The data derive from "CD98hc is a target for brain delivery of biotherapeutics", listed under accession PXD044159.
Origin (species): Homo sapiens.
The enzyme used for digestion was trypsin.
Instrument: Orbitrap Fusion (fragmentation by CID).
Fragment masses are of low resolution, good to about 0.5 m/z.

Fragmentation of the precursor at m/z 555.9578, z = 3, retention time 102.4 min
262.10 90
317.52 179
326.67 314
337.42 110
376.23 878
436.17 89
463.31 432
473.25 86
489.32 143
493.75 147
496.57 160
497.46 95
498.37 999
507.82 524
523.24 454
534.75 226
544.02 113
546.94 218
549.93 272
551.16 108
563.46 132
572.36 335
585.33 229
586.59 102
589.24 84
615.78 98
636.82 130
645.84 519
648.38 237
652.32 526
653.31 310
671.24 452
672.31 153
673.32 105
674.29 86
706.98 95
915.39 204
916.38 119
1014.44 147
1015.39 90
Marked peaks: 376.23: y(1) +K[+229.1629]; 523.24: y(2) +M[+15.9949]; 262.10: y(2) 2+; 652.32: y(3) +E; 326.67: y(3) 2+; 498.37: y(6) 2+ +PFV; 671.24: b(6); 915.39: b(8) +PF; 1014.44: b(9) +V; 507.82: b(9) 2+; 572.36: b(10) 2+ +E; 645.84: b(11) 2+ +M[+15.9949]; 489.32: y(6)-H2O 2+; 589.24: y(8)-H2O 2+; 563.46: b(10)-H2O 2+; 636.82: b(11)-H2O 2+; 549.93: precursor-H2O 3+; 672.31: b(6) 13C; 916.38: b(8) 13C; 1015.39: b(9) 13C
Possible sequences: {"GHEFSIPFVEM[+15.9949]K[+229.1629]": "secure"}
Molecular formula: C74[13C]4H117N16[15N]O21S
Intensity explained: 67%
Cleavages seen: 5 of 11
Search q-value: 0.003